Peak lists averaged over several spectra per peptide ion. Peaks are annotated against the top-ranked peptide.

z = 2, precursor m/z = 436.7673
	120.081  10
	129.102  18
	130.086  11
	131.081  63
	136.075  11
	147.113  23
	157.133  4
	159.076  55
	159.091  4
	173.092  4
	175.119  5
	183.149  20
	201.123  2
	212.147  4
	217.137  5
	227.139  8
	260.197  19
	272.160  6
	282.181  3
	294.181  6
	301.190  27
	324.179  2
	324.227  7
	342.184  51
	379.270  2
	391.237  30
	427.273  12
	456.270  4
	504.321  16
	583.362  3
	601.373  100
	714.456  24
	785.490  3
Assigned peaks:
147.113 y1
260.197 y2
391.237 y3
504.321 y4
601.373 y5
301.190 y5 2+
714.456 y6
785.490 y7
159.076 b2
272.160 b3
129.102 y1-H2O
130.086 y1-NH3
131.081 a2
282.181 ALP internal
324.227 LPL internal
342.184 PLM internal
Sequence: SALPLMLK
Confidence in the match: 99%
Modifications: none
Formula: C40H73N9O10S
Calculated monoisotopic mass: 871.5201 Da
Explained intensity: 81%
Bond coverage: 7 of 7
Source protein: Protein YdgA (ydgA, P77804)
Position in protein: 344-351
Species: Escherichia coli
Residues the ladder does not order: none

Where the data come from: Species of origin: Escherichia coli. These are HCD spectra.